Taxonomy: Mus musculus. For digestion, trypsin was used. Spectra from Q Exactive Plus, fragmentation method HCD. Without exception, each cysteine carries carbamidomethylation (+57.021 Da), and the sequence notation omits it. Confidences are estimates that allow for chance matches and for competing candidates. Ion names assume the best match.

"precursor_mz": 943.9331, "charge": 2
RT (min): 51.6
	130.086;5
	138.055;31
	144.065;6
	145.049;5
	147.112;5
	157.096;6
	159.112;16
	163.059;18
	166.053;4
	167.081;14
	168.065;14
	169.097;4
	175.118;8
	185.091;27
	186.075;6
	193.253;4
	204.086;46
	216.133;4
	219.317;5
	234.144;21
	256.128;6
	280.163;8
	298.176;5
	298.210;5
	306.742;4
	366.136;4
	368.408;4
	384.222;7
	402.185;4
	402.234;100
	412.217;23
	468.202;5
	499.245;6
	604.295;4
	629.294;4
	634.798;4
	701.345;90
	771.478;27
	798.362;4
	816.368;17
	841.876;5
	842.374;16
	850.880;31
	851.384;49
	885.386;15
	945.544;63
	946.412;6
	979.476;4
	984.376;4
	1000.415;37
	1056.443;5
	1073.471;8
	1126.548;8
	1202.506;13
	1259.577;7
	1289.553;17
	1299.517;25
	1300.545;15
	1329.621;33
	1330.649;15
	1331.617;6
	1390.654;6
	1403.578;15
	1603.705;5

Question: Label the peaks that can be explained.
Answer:
- y1 +K, 147.112
- y2 +S, 234.144
- y4 +PA, 402.234
- y6 +SD, 604.295
- y7 +P, 701.345
- y8 +D, 816.368
- y10 +QE, 1073.471
- y11 +E, 1202.506
- y12 +S, 1289.553
- y13 +N, 1403.578
- y15 +SL, 1603.705
- y16^2+ +P, 850.880
- y1-NH3, 130.086
- y2-H2O, 216.133
- y4-H2O, 384.222
- y5-H2O, 499.245
- y8-H2O, 798.362
- y10-NH3, 1056.443
- y16-H2O^2+, 841.876
- y16-NH3^2+, 842.374
- b2-H2O, 169.097
- a2, 159.112
- internal PS-CO, 157.096
- internal PS-H2O, 167.081
- internal PS, 185.091
- internal PAS, 256.128
- internal PSL-H2O, 280.163
- internal PSL, 298.176
- internal PSLN, 412.217
- y16^2+ 13C, 851.384

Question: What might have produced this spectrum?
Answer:
#1 SVPSLNSEQEDPSDPASK (0.99)